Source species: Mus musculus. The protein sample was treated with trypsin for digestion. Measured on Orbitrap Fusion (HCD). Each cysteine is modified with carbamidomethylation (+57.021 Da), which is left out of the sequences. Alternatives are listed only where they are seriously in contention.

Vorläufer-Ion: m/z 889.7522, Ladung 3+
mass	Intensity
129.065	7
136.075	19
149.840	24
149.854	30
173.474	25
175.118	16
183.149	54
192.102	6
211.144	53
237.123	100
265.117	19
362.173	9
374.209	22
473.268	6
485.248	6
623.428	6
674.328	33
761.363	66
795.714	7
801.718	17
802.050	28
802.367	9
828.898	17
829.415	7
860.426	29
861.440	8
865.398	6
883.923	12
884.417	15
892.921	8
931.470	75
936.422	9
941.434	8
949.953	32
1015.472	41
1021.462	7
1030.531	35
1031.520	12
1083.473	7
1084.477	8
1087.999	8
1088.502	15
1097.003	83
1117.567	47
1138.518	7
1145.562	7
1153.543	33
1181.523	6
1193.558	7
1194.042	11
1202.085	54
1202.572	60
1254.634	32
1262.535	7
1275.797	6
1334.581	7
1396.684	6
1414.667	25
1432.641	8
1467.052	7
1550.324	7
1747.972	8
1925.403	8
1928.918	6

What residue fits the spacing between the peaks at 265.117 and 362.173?
Between the peaks lies a gap of 97.056, matching proline (P), for which the residue mass is 97.053.

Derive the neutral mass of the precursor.
Mass (neutral) 2666.235 Da, computed as (m/z − 1.00728) × 3.

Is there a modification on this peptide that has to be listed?
Yes, the peptide is modified: a diglycine remnant of ubiquitin on K9.

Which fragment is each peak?
175.12	y1 +R
674.33	y5
761.36	y6 +S
860.43	y7 +V
931.47	y8 +A
1030.53	y9 +V
1117.57	y10 +S
1254.63	y11 +H
1414.67	y12 +C
828.90	y13^2 +K[GG]
892.92	y14^2 +Q
949.95	y15^2 +N
1015.47	y16^2 +M
1097.00	y17^2 +Y
1153.54	y18^2 +L
1202.09	y19^2 +P
801.72	y19^3
265.12	b2 +TY
362.17	b3 +P
883.92	y14-H2O^2
884.42	y14-NH3^2
941.43	y15-NH3^2
1088.00	y17-H2O^2
1088.50	y17-NH3^2
1193.56	y19-NH3^2
865.40	b7-H2O
237.12	a2
183.15	int. PL-CO
211.14	int. PL
374.21	int. YPL
485.25	int. NQK[GG]
136.08	immonium Y
802.05	y19^3 isotope

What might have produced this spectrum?
TYPLYMNQK[GG]CHSVAVSPCIER - 99%